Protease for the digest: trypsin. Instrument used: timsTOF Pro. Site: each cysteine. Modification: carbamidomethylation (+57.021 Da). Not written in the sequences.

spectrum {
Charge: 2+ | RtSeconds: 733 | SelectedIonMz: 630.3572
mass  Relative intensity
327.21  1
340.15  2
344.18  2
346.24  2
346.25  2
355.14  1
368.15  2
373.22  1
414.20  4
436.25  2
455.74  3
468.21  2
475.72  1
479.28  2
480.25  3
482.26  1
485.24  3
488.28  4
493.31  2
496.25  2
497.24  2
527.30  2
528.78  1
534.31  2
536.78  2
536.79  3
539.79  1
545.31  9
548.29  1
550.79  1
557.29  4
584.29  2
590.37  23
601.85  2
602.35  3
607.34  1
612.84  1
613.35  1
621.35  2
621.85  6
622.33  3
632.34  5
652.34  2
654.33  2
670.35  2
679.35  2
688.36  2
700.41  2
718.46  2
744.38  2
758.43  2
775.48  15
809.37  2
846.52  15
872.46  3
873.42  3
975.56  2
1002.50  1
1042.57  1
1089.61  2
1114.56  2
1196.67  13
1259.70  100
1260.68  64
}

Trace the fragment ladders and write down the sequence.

The precursor m/z of 630.3572 at charge 2+ translates to a neutral mass of 1258.700 Da.

y fragments, read from the C-terminus, starting with one water and one proton (19.018):
y(n) 346.24: +327.22 = unidentified residues
y(n) 493.31: +147.07 = F
y(n) 590.37: +97.06 = P
y(n) 718.46: +128.09 = K
y(n) 775.48: +57.02 = G
y(n) 846.52: +71.04 = A
y(n) 975.56: +129.04 = E
y(n) 1089.61: +114.05 = N
Final y -> MH+: 170.10 = maybe A + V, or G + L/I; order not shown

b ladder, starting at 1.007 for a proton, read from the N-terminus:
b(n) 414.20: +413.19 = unidentified residues
b(n) 485.24: +71.04 = A
b(n) 670.35: +185.11 = maybe G + K; order not shown
b(n) 1042.57: +372.22 = unidentified residues
Beyond the last b ion, up to the whole peptide (MH+, less water): 199.13 = maybe A + K; order not shown

The complement of y 346.24 lies 128.10 from b 1042.57: K

Reading, N- to C-terminus: [gap 170.10]NEAGKPFK[gap 199.13] (unresolved stretches are given as masses).

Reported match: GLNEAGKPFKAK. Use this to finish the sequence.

170.10 = GL (calculated 170.106)
199.13 = AK (calculated 199.132)
Calculated mass 1258.703 Da; observed 1258.700 Da.

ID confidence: secure
What each peak is:
346.24  y3
493.31  y4
590.37  y5
718.46  y6
775.48  y7
846.52  y8
975.56  y9
488.28  y9++
1089.61  y10
545.31  y10++
601.85  y11++
414.20  b4
485.24  b5
670.35  b7
1042.57  b10
479.28  y9-H2O++
536.79  y10-NH3++
468.21  b5-NH3
652.34  b7-H2O
548.29  b11-H2O++
621.35  parent-H2O++
621.85  parent-NH3++
373.22  KPF internal